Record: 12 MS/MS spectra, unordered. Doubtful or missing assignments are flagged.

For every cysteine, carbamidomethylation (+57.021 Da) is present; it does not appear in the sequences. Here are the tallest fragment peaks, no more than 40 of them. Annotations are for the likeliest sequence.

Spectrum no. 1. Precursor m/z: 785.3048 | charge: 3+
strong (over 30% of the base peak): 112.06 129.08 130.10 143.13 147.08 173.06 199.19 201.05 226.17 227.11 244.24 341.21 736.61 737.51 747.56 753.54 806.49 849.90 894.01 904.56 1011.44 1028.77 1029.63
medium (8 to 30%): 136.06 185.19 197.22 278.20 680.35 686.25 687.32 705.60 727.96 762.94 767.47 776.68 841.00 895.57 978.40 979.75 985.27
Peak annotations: none made
Sequences that fit: no reliable match
Measured neutral mass: 2352.893 Da

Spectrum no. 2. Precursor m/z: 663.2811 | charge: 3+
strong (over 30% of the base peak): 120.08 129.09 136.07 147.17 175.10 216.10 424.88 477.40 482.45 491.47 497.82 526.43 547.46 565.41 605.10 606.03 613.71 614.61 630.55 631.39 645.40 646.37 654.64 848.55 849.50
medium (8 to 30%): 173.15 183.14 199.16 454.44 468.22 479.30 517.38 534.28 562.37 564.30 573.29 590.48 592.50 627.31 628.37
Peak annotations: none made
Sequences that fit: not identified
Measured neutral mass: 1986.821 Da

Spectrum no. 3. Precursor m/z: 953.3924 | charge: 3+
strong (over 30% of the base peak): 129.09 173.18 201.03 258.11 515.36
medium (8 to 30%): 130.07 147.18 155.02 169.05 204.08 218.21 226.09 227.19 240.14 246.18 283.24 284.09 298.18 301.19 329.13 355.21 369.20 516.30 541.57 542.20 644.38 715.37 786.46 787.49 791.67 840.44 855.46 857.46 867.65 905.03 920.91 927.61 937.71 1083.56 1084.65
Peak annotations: y5 at 515.36, b3 at 258.11, y1-H2O at 129.09, b2 at 201.03, a2 at 173.18, b4 at 329.13, precursor-H3PO4^3 at 920.91, y8 at 786.46, y9 at 857.46, y7 at 715.37, y5 iso1 at 516.30, y2 at 218.21, y1 at 147.18, a4 at 301.19, y8 iso1 at 787.49, b3-H2O at 240.14, y6 at 644.38
Sequences that fit:
* AEGAATEEEGT(+79.97)PKES(+79.97)EPQAAAEPAEAK, probability 55%
* AEGAAT(+79.97)EEEGT(+79.97)PKESEPQAAAEPAEAK, probability 20%
* AEGAAT(+79.97)EEEGTPKES(+79.97)EPQAAAEPAEAK, probability 15%
Too few site-determining ions to place the modification firmly.
Protein: Brain acid soluble protein 1 (BASP1, P80723)
Organism: Homo sapiens
Measured neutral mass: 2857.155 Da

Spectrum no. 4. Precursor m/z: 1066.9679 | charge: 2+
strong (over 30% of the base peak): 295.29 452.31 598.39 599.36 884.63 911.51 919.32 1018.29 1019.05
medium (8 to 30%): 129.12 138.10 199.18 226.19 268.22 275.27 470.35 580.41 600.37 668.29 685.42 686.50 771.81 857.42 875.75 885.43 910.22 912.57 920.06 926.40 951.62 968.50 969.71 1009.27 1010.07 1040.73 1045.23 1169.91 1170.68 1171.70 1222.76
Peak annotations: precursor-H3PO4^2 at 1018.29, y5 at 598.39, y16-H3PO4^2 at 919.32, y8 at 911.51, y15^2 at 884.63, y5 iso1 at 599.36, y8 iso1 at 912.57, y6 at 685.42, y1-H2O at 129.12, y5-H2O at 580.41, y2 at 275.27, b2 at 199.18, b3-H3PO4 at 268.22, y13^2 at 771.81, y6-NH3 at 668.29, y9 at 1040.73
Sequences that fit:
* TPS(+79.97)PKEEDEEPESPPEKK, probability 90%
* T(+79.97)PSPKEEDEEPESPPEKK, probability 5%
Too few site-determining ions to place the modification firmly.
Modified residues: phosphorylation on S3
Monoisotopic mass: 2131.9198 Da
Error: +0.7 ppm
Share of listed intensity explained: 58%
Bond coverage: 8 of 17
Protein: Nuclear ubiquitous casein and cyclin-dependent kinase substrate 1 (NUCKS1, Q9H1E3)
Organism: Homo sapiens
Measured neutral mass: 2131.921 Da

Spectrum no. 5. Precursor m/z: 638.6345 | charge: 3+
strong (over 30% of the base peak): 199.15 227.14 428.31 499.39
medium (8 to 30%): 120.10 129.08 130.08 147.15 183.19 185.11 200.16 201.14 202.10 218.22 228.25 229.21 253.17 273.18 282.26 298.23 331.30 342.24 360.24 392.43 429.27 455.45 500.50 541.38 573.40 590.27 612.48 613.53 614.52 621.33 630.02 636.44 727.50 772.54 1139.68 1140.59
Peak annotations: a2 at 199.15, y4 or b4 at 428.31, y5 or b5 at 499.39, b2 at 227.14, y7 at 772.54, y6 at 612.48, y1-H2O at 129.08, y2 at 218.22, y1 at 147.15, y3 at 331.30, b8-H2O^2 at 455.45, y6 iso1 at 613.53
Sequences that fit:
* IISNASCT(+79.97)TNCLAPLAK, probability 30%
* IISNASCTT(+79.97)NCLAPLAK, probability 30%
* IISNAS(+79.97)CTTNCLAPLAK, probability 25%
* IIS(+79.97)NASCTTNCLAPLAK, probability 15%
Too few site-determining ions to place the modification firmly.
Protein: Glyceraldehyde-3-phosphate dehydrogenase (GAPDH, P04406)
Organism: Homo sapiens
Measured neutral mass: 1912.882 Da

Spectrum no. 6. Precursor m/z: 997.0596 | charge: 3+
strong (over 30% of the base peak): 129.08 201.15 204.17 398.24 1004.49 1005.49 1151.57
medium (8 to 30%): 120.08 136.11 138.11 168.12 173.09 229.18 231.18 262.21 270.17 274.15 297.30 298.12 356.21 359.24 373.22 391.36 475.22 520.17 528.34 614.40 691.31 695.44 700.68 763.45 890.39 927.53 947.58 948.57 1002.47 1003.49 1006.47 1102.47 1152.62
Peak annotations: none made
Sequences that fit: no peptide assigned
Measured neutral mass: 2988.157 Da

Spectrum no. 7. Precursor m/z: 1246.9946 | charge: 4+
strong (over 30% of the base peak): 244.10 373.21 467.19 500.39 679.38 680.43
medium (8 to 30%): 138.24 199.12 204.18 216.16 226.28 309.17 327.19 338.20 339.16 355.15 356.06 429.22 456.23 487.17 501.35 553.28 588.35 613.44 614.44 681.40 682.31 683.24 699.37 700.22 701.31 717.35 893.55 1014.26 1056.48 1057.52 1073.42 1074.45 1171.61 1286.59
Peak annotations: none made
Sequences that fit: none found
Measured neutral mass: 4983.949 Da

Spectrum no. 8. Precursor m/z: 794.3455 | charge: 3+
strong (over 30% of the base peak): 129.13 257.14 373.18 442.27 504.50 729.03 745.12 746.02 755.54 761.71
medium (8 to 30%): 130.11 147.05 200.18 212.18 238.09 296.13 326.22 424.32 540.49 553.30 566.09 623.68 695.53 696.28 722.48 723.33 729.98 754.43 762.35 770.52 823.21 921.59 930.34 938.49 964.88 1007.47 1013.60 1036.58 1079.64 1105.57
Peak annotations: none made
Sequences that fit: not identified
Measured neutral mass: 2380.015 Da

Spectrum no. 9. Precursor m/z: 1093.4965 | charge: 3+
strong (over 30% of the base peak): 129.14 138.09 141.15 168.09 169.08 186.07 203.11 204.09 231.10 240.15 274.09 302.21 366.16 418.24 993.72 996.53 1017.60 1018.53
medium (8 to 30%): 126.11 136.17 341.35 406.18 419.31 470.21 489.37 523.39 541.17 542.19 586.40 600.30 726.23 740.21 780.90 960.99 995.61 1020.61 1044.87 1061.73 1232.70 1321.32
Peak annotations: none made
Sequences that fit: no confident match
Measured neutral mass: 3277.468 Da

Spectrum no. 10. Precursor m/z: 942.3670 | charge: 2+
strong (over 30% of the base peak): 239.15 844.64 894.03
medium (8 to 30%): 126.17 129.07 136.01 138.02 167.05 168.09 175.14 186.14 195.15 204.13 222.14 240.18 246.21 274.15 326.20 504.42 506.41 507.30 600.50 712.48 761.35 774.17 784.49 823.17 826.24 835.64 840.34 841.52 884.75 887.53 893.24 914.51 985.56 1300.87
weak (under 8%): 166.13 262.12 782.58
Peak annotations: b2 at 239.15, y4 at 506.41, y1 at 175.14, b3 at 326.20, y4 iso1 at 507.30, y7-H3PO4 at 761.35, b9-H2O at 840.34, y9-H3PO4 at 985.56, y2 at 262.12
Sequences that fit:
* THSTSSSLGS(+79.97)GES(+79.97)PFSR, probability 25%
* THST(+79.97)SSSLGSGES(+79.97)PFSR, probability 15%
* THSTSSS(+79.97)LGSGES(+79.97)PFSR, probability 10%
* THSTS(+79.97)SSLGSGES(+79.97)PFSR, probability 10%
Too few site-determining ions to place the modification firmly.
Measured neutral mass: 1882.719 Da

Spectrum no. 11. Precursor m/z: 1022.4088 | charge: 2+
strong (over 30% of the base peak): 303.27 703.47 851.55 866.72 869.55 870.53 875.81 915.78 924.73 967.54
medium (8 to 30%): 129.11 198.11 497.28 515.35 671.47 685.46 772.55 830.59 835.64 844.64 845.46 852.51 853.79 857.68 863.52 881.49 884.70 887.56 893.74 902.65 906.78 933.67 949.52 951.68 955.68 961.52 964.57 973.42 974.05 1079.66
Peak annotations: y8-H3PO4 at 869.55, y6 at 703.47, y8 at 967.54, y2 at 303.27, y10-H3PO4 at 1079.66, y8-H2O or b16^2 at 949.52, precursor-H3PO4^2 at 973.42, y1-H2O at 129.11, b5-H2O at 515.35, y7-H3PO4 at 772.55, y6-H2O at 685.46
Sequences that fit:
* TSSKES(+79.97)S(+79.97)PIPS(+79.97)PTSDRK, probability 55%
* TSS(+79.97)KESS(+79.97)PIPS(+79.97)PTSDRK, probability 5%
* TS(+79.97)SKESS(+79.97)PIPS(+79.97)PTSDRK, probability 5%
Too few site-determining ions to place the modification firmly.
Measured neutral mass: 2042.803 Da

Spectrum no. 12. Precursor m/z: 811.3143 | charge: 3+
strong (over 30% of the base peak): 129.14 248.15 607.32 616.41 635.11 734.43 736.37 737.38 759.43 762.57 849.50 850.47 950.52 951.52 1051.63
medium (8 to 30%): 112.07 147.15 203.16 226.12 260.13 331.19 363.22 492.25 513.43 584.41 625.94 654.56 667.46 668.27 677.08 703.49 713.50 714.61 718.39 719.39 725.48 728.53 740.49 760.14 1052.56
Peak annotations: none made
Sequences that fit: unassigned
Measured neutral mass: 2430.921 Da

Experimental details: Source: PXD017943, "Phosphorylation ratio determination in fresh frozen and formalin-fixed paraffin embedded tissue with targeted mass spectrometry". The material is from Homo sapiens. Instrument = Orbitrap Fusion Lumos. Fragment tolerance: 0.5 m/z.